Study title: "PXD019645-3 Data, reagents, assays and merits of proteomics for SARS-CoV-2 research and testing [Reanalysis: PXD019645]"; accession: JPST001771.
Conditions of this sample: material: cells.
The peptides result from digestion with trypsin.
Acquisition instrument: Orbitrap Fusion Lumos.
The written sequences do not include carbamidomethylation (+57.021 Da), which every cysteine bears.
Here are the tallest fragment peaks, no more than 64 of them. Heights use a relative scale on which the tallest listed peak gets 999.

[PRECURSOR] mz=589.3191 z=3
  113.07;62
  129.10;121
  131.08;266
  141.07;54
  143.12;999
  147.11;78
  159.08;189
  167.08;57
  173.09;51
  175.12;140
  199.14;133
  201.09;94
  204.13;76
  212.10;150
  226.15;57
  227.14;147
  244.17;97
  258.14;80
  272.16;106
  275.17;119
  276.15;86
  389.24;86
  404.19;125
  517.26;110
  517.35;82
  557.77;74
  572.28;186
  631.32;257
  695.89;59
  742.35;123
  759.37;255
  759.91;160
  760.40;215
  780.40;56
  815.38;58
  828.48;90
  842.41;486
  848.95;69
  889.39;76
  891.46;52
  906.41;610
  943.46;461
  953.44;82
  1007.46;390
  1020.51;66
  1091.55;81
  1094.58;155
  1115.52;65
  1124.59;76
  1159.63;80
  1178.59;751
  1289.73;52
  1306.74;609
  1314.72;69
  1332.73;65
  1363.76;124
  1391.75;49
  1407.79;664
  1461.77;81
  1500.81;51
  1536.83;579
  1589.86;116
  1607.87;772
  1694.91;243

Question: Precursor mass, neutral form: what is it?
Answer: With 1.00728 as the proton mass, (m/z − 1.00728) × 3 = 1764.935 Da.

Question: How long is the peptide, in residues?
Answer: 16 residues.

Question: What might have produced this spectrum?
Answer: ASAETPRPQPVDKLEK
Posterior probability: 99%

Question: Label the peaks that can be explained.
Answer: y1 (147.11), y2 (276.15), y3 (389.24), y7 (828.48), y11 (1306.74), y12 (1407.79), y13 (1536.83), y14 (1607.87), y15 (1694.91), b2 (159.08), y1-H2O (129.10), y2-H2O (258.14), y11-NH3 (1289.73), y12-NH3++ (695.89), y13-H2O++ (759.91), y14-H2O (1589.86), b2-H2O (141.07), b3-H2O (212.10), a2 (131.08)